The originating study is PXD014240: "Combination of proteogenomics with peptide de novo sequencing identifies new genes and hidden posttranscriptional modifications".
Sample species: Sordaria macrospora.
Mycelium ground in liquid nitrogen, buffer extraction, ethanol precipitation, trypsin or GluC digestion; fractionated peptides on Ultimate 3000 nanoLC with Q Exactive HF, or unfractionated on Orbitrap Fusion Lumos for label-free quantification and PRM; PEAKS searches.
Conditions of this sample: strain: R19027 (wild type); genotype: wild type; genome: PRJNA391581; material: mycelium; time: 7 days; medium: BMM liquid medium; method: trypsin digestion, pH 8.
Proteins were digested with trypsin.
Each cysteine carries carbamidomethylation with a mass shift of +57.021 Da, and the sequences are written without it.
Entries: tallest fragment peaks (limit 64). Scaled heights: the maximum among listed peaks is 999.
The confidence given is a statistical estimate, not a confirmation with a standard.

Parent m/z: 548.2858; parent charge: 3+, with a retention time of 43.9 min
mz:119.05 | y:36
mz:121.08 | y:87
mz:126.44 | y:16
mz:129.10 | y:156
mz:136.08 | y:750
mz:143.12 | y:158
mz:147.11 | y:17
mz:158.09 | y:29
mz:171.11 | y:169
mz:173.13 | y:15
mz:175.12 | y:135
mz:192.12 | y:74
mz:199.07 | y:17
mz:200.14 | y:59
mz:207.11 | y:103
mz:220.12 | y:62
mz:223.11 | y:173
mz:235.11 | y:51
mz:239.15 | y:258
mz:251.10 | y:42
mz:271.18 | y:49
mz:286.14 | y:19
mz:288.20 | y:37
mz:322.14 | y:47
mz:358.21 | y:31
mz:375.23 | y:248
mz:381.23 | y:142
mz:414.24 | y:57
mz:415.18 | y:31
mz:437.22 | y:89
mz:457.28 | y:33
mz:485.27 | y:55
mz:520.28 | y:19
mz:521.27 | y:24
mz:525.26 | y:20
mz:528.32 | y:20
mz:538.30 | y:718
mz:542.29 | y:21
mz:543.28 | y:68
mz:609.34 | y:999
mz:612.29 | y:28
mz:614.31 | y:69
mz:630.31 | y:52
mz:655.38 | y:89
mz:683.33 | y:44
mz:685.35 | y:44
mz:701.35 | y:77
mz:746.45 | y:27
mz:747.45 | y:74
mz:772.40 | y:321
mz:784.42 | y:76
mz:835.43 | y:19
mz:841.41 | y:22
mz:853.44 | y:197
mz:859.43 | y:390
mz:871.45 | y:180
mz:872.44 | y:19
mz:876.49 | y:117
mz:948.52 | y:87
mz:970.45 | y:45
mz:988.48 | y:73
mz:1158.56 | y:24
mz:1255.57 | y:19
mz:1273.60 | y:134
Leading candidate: VAAKN[Deamidated]GLESYAYSLR (prob. 0.99)
PTMs: deamidation on N5; Monoisotopic mass: 1641.8362 Da; Backbone bonds with an ion: 13 of 14; Organism: Sordaria macrospora; Precursor neutral mass: 1641.836 Da; Order not fixed by the main ion series: V1-A2
Identified fragments: imm. Y = 136.08, a2 = 143.12, y1-NH3 = 158.09, b2 = 171.11, y1 = 175.12, int AK = 200.14, int YA-CO = 207.11, int SY-CO = 223.11, int YA = 235.11, int SY = 251.10, y2-NH3 = 271.18, y2 = 288.20, int SYA = 322.14, y3-NH3 = 358.21, y3 = 375.23, int KN[Deamidated]GL = 414.24, int N[Deamidated]GLE = 415.18, a5 = 457.28, b5 = 485.27, y4-H2O = 520.28, y4-NH3 = 521.27, b6-NH3 = 525.26, y4 = 538.30, b6 = 542.29, y5 = 609.34, b7 = 655.38, y12++ = 701.35, y6 = 772.40, b8 = 784.42, y7-H2O = 841.41, b9-H2O = 853.44, y7 = 859.43, b9 = 871.45, y8 = 988.48, y11 = 1273.60